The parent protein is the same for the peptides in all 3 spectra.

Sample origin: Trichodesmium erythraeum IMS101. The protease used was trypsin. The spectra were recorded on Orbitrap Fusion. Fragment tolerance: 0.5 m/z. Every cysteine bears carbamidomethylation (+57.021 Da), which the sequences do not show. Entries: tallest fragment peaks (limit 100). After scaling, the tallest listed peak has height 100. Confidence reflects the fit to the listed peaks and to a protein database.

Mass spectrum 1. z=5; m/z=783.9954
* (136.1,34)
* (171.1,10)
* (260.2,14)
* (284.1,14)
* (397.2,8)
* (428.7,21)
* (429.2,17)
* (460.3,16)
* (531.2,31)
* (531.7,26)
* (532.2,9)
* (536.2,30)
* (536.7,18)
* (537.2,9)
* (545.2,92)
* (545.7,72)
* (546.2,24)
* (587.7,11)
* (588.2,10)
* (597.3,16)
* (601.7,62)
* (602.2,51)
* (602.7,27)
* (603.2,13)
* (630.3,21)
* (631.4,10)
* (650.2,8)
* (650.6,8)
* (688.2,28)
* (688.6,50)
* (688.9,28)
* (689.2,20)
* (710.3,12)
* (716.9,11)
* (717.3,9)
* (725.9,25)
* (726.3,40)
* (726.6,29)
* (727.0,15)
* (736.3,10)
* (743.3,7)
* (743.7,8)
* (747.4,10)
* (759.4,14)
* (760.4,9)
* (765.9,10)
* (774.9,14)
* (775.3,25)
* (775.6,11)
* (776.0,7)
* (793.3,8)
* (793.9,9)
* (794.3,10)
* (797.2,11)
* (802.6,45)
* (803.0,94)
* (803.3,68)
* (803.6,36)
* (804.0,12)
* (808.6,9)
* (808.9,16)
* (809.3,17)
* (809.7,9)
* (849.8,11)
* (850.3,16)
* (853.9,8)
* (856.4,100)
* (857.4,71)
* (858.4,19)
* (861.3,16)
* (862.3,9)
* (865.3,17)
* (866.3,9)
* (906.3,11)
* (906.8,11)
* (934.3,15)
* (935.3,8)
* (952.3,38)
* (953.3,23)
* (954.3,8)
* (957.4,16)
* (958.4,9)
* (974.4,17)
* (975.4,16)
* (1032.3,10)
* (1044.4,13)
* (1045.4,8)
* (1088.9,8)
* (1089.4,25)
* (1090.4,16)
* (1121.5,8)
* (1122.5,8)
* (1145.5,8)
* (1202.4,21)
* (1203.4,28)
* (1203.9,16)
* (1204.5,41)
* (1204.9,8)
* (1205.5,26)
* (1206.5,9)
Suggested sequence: RSEAYEESHIPDAVNLHNIFTYLATSTPEGIAELK
Est. probability: 99%
Peak labels: 856.4 [y8], 545.2 [b9^2], 857.4 [y8 M+1], 601.7 [b10^2], 688.6 [b18^3], 726.3 [b19^3], 952.3 [b8], 136.1 [imm. Y], 1089.4 [b9], 953.3 [b8 M+1], 630.3 [y6], 1202.4 [b10], 865.3 [b7], 460.3 [y4], 1090.4 [b9 M+1], 957.4 [y9], 934.3 [b8-H2O], 260.2 [y2], 759.4 [y7], 1044.4 [y10], 736.3 [b6], 631.4 [y6 M+1], 958.4 [y9 M+1], 866.3 [b7 M+1], 650.6 [b11^2 or b17^3], 935.3 [b8-H2O M+1], 1145.5 [y11], 1045.4 [y10 M+1], 1088.9 [b19^2], 743.7 [b13^2]

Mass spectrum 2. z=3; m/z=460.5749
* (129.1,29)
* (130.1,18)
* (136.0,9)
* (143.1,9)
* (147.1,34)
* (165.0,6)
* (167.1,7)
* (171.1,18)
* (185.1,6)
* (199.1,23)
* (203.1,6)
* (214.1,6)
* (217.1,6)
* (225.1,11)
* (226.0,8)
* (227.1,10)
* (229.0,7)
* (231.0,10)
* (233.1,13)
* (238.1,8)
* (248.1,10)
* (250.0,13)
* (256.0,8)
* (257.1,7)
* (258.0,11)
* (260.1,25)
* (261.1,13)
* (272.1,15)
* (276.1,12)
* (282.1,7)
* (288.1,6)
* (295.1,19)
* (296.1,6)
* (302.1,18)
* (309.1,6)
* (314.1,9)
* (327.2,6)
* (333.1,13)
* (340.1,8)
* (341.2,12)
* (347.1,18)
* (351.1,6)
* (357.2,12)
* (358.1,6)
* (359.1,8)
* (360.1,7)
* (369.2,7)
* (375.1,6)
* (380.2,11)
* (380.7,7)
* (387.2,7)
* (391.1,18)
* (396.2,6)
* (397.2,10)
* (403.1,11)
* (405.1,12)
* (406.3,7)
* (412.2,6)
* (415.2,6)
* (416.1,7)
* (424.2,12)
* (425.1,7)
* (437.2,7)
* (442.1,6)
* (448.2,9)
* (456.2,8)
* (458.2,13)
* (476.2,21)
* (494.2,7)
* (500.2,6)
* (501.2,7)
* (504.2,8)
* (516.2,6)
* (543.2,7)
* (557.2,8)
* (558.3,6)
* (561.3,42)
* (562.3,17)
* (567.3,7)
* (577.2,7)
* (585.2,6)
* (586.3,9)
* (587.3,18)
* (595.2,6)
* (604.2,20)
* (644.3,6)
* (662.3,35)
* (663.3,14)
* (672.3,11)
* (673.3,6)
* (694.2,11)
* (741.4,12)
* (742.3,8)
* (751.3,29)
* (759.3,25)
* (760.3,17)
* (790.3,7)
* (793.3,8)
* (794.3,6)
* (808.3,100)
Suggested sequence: M[+15.9949]M[+15.9949]KPTPTGLMLK
Est. probability: 99%
Peak labels: 561.3 [y5], 662.3 [y6], 147.1 [y1], 260.1 [y2], 759.3 [y7], 295.1 [b2], 391.1 [y3], 562.3 [y5 M+1], 663.3 [y6 M+1], 405.1 [b3-H2O], 380.2 [y7^2], 504.2 [y4]

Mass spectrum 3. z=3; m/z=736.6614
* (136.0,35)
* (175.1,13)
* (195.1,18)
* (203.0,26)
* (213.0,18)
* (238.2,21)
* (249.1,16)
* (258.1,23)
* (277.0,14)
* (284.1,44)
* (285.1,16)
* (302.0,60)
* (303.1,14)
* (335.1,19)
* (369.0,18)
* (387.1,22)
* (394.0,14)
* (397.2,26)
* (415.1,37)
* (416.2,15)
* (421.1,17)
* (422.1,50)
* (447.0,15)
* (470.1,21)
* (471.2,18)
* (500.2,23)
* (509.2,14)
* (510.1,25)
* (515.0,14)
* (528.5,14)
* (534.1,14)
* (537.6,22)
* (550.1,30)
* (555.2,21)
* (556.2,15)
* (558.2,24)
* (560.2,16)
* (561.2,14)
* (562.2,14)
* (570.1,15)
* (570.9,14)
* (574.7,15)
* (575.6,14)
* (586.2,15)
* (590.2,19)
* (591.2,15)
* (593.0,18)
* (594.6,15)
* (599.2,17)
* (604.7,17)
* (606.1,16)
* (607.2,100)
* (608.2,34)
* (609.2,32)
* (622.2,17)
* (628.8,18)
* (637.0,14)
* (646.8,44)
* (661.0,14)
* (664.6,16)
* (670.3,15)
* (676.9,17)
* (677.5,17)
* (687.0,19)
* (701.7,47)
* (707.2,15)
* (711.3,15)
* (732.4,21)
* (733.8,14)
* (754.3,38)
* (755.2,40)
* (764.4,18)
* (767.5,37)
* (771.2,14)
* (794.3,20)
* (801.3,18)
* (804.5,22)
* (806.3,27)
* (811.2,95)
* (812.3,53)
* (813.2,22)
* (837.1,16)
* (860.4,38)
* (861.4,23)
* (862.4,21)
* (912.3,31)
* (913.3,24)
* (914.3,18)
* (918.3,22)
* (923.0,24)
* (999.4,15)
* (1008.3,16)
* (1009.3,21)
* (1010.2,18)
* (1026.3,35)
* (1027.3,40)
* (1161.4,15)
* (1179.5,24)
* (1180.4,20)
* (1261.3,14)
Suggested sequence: ETAIIYEQSM[+15.9949]NTGFGQSCR
Est. probability: 99%
Peak labels: 607.2 [y5], 811.2 [y7], 302.0 [b3], 812.3 [y7 M+1], 422.1 [y3], 284.1 [b3-H2O], 754.3 [y6], 415.1 [b4], 136.0 [imm. Y], 1026.3 [y9], 608.2 [y5 M+1], 912.3 [y8], 550.1 [y4], 203.0 [a2], 500.2 [a5], 794.3 [y7-NH3], 335.1 [y2], 213.0 [b2-H2O], 801.3 [b14^2], 1008.3 [b18-H2O^2 or y9-H2O], 175.1 [y1]

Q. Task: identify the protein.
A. thiosulfate sulfurtransferase (Tery_4532, Q10W62).

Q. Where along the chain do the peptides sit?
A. RSEAYEESHIPDAVNLHNIFTYLATSTPEGIAELK (42-76), ETAIIYEQSMNTGFGQSCR (92-110), MMKPTPTGLMLK (218-229).

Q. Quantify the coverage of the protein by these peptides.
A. 22%, that is 66 of 298 residues.